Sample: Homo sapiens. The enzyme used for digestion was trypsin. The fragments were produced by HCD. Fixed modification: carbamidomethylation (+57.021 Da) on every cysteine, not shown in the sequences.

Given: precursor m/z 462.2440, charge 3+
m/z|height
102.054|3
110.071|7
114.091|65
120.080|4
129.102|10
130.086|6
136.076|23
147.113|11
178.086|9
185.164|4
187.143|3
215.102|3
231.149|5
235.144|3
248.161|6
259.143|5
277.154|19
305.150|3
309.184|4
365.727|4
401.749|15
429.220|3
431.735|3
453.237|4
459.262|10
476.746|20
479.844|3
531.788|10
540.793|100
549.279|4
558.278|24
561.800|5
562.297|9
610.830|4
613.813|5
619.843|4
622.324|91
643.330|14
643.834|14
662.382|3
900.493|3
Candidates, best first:
#1 [Acetyl]-VYYDLTRERK (0.99)
Mods: acetylation on the N-terminus
Calculated monoisotopic mass: 1383.7147 Da
Mass error: -3.2 ppm
Matched intensity: 69%
Cleavages seen: 5 of 9
Protein: 2-oxoglutarate dehydrogenase complex component E1 (OGDH, Q02218)
Protein positions: 908-917
Order taken from the database: L5-R9
Marked peaks: 147.113 = y1; 401.749 = y6 2+; 459.262 = y7 2+; 540.793 = y8 2+; 622.324 = y9 2+; 305.150 = b2; 129.102 = y1-H2O; 130.086 = y1-NH3; 900.493 = y7-NH3; 531.788 = y8-H2O 2+; 613.813 = y9-NH3 2+; 114.091 = a1; 277.154 = a2; 102.054 = E immonium; 136.076 = Y immonium